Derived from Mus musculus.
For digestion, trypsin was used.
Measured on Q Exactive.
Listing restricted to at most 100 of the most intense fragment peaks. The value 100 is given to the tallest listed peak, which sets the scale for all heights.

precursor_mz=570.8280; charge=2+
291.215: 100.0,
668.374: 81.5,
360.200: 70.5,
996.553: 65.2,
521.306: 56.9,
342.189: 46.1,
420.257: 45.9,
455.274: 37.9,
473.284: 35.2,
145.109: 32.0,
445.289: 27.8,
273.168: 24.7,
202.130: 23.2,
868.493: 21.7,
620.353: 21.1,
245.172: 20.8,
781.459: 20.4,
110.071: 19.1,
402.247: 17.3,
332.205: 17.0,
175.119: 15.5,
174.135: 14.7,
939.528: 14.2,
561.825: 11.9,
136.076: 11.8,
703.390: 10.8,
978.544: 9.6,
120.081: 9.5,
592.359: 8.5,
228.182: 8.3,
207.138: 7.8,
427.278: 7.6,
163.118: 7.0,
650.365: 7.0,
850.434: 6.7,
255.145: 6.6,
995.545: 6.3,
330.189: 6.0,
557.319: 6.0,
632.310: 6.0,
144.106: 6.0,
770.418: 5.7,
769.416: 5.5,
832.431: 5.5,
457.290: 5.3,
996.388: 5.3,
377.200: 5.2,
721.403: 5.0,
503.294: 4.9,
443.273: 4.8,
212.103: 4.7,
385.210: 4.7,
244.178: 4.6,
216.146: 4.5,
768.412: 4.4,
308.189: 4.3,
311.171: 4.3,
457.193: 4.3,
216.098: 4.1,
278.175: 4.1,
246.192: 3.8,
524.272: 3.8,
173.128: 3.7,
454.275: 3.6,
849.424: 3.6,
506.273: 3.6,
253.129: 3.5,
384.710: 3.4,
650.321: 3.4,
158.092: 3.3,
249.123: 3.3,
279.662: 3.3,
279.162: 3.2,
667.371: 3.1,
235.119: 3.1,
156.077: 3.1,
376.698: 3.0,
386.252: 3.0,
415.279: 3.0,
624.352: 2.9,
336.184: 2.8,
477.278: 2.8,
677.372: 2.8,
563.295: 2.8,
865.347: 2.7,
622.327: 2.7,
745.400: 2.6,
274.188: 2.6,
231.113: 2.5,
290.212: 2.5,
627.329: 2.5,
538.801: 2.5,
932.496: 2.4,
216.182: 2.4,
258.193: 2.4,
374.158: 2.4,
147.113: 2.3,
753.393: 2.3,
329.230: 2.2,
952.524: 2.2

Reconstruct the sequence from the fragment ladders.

The precursor ion at m/z 570.8280 carries charge 2+, so its neutral mass is 1139.641 Da.

Beginning at water plus a proton (19.018), read the y ions from the C-terminus:
y1 291.215: +272.197 = K(+144.10)
y2 420.257: +129.042 = E
y3 521.306: +101.049 = T
y4 668.374: +147.068 = F
y5 781.459: +113.085 = L/I
y6 868.493: +87.034 = S
y7 939.528: +71.035 = A
Interval from the last y ion to the full peptide (MH+): 201.12 = G with the terminal +144.10

b-ion ladder, read starting at the N-terminus, from a single proton (1.007):
b1 202.130: +201.123 = G with the terminal +144.10
b2 273.168: +71.038 = A
b3 360.200: +87.032 = S
b4 473.284: +113.084 = L/I
b5 620.353: +147.069 = F
b6 721.403: +101.050 = T
From the end of the b ladder to the whole peptide (MH+, less water): 401.24 = tentatively E + K(+144.10), order unknown

Result: [+144.1021]-GASIFTEK[+144.1021], 1139.643 Da (calculated). The steps do not tell L from I, so the letters chosen there are not shown by the ladders.

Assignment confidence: 99%
Fragment annotation:
m/z 291.22: y1
m/z 668.37: y4
m/z 360.20: b3
m/z 521.31: y3
m/z 342.19: b3-H2O
m/z 420.26: y2
m/z 455.27: b4-H2O
m/z 473.28: b4
m/z 145.11: whole tag
m/z 445.29: a4
m/z 273.17: b2
m/z 202.13: b1
m/z 868.49: y6
m/z 620.35: b5
m/z 245.17: a2
m/z 781.46: y5
m/z 402.25: y2-H2O
m/z 332.21: a3
m/z 174.14: a1
m/z 939.53: y7
m/z 561.83: precursor-H2O++
m/z 703.39: b6-H2O
m/z 120.08: F immonium
m/z 592.36: a5
m/z 650.37: y4-H2O
m/z 832.43: b7-H2O
m/z 721.40: b6
m/z 503.29: y3-H2O
m/z 249.12: int(FT)
m/z 274.19: y1-NH3
m/z 231.11: int(FT-H2O)